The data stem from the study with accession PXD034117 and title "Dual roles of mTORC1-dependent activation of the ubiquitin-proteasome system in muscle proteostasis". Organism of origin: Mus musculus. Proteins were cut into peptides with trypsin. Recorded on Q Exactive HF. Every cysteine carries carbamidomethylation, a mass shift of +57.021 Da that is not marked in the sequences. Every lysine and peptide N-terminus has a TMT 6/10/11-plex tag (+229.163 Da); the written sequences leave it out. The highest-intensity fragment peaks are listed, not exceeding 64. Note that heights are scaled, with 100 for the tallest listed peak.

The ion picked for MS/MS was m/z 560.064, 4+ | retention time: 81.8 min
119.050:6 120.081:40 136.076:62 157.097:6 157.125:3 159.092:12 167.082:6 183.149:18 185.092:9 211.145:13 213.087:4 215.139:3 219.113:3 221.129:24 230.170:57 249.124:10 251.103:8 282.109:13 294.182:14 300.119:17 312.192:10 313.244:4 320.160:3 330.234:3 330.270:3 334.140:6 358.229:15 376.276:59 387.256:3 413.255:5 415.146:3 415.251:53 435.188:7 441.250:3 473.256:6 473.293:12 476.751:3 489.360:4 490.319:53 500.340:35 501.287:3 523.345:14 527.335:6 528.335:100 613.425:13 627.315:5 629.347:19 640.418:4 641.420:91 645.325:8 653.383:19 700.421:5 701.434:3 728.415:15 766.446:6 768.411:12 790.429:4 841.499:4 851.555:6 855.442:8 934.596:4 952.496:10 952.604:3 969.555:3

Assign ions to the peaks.
528.335 -> b3; 641.420 -> b4; 136.076 -> immonium Y; 376.276 -> y1; 230.170 -> whole tag; 415.251 -> b2; 490.319 -> y2; 120.081 -> immonium F; 500.340 -> a3; 221.129 -> internal TF-CO; 653.383 -> y3; 183.149 -> internal LP-CO; 300.119 -> internal DPS; 358.229 -> b1; 294.182 -> internal PLT-H2O; 211.145 -> internal LP; 282.109 -> internal DPS-H2O; 613.425 -> a4; 473.293 -> y2-NH3; 768.411 -> y4; 249.124 -> internal TF; 312.192 -> internal PLT; 952.496 -> y6; 185.092 -> internal PS; 855.442 -> y5; 645.325 -> internal PLTFAD; 435.188 -> internal TFAD; 334.140 -> internal FAD; 157.097 -> internal PS-CO; 851.555 -> b6; 167.082 -> internal PS-H2O; 213.087 -> internal DP; 934.596 -> b7-H2O; 330.234 -> a1; 219.113 -> internal FA; 952.604 -> b7; 415.146 -> internal DPSD; 320.160 -> internal TFA; 476.751 -> y6(2+); 215.139 -> internal LT; 387.256 -> a2

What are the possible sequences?
QGLLPLTFADPSDYNK
Probability: 99%

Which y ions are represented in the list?
y1, y2, y3, y4, y5 and y6.